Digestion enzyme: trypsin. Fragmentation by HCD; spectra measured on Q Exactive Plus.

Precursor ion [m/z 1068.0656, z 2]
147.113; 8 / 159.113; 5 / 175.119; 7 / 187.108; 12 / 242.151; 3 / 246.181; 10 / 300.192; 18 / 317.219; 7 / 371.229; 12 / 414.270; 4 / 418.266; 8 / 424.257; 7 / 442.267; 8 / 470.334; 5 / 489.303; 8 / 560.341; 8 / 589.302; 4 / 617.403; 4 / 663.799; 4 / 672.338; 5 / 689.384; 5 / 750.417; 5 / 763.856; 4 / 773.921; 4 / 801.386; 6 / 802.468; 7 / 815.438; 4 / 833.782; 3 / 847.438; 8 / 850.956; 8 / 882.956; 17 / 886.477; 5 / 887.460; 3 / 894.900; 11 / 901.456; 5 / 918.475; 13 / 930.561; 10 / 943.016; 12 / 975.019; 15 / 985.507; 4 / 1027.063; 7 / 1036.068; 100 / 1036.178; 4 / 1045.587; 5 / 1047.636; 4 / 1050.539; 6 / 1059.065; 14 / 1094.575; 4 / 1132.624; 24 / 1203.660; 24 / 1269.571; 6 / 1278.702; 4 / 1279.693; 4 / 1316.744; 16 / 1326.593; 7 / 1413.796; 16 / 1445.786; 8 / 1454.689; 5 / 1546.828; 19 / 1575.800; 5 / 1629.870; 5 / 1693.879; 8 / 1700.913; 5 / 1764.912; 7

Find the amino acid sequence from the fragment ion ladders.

The uncharged mass of the precursor at m/z 1068.0656 (2+) is 2134.117 Da.

y series, C-terminal residue first, counted from water plus a proton (19.018):
y1 147.113: +128.095 = K
y2 246.181: +99.068 = V
y3 317.219: +71.038 = A
y4 418.266: +101.047 = T
y5 489.303: +71.037 = A
y6 560.341: +71.038 = A
y7 689.384: +129.043 = E
y8 802.468: +113.084 = L/I
y9 930.561: +128.093 = K
y10 1045.587: +115.026 = D
y11 1132.624: +87.037 = S
y12 1203.660: +71.036 = A
y13 1316.744: +113.084 = L/I
y14 1445.786: +129.042 = E
y15 1546.828: +101.042 = T
y16 1693.879: +147.051 = M(+15.99)
y17 1764.912: +71.033 = A
Spacing between the final y ion and MH+: 370.21 = an unread stretch

b series, read from the N-terminus, beginning at a proton (1.007):
b2 187.108: +186.101 = perhaps S + V (order unknown)
b3 300.192: +113.084 = L/I
b4 371.229: +71.037 = A
b5 442.267: +71.038 = A
b6 589.302: +147.035 = M(+15.99)
b ion 1575.800: +986.498 = an unread stretch

That gives {186.101}LAAM[+15.9949]TELASDKLEAATAVK; these steps do not settle the rest. L = Leu or Ile.

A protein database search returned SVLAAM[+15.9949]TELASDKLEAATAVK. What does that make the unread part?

The gap of 186.101 is SV, calculated 186.100.
Whole peptide: calculated 2134.119 Da, measured 2134.117.

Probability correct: 99%
Ions assigned: y1 = 147.113, y2 = 246.181, y3 = 317.219, y4 = 418.266, y5 = 489.303, y6 = 560.341, y7 = 689.384, y8 = 802.468, y9 = 930.561, y10 = 1045.587, y11 = 1132.624, y12 = 1203.660, y13 = 1316.744, y14 = 1445.786, y15 = 1546.828, y15 2+ = 773.921, y16 = 1693.879, y16 2+ = 847.438, y17 = 1764.912, y17 2+ = 882.956, y18 2+ = 918.475, y19 2+ = 975.019, b2 = 187.108, b3 = 300.192, b4 = 371.229, b5 = 442.267, b6 = 589.302, b15 = 1575.800, y16-CH4SO = 1629.870, y16-CH4SO 2+ = 815.438, y17-CH4SO = 1700.913, y17-CH4SO 2+ = 850.956, y18-CH4SO 2+ = 886.477, y19-CH4SO 2+ = 943.016, b5-H2O = 424.257, b7-H2O = 672.338, b8-H2O = 801.386, b10-H2O = 985.507, b18-NH3 2+ = 901.456, a2 = 159.113, a5 = 414.270, parent-CH4SO 2+ = 1036.068, parent-H2O 2+ = 1059.065